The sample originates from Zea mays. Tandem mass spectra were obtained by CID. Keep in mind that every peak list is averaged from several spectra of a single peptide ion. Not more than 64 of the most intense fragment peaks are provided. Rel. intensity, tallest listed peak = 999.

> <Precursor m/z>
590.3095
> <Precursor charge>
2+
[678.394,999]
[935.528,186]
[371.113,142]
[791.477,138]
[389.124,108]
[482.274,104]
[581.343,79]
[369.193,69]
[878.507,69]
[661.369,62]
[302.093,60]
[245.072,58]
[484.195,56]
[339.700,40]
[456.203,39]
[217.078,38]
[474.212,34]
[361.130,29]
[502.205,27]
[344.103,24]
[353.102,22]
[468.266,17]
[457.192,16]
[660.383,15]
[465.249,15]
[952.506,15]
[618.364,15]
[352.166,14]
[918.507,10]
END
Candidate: DEGSLPVLGHR
Confidence: 99%
Share of listed intensity explained: 94%; Stretches of unproven order: D1-E2, G9-R11
Identified fragments: y3 = 369.193, y4 = 482.274, y5 = 581.343, y6 = 678.394, y6^2 = 339.700, y7 = 791.477, y8 = 878.507, y9 = 935.528, y9^2 = 468.266, b2 = 245.072, b3 = 302.093, b4 = 389.124, b5 = 502.205, y3-17 = 352.166, y4-17 = 465.249, y6-17 = 661.369, y9-17 = 918.507, b4-18 = 371.113, b5-18 = 484.195, a2 = 217.078, a4 = 361.130, a5 = 474.212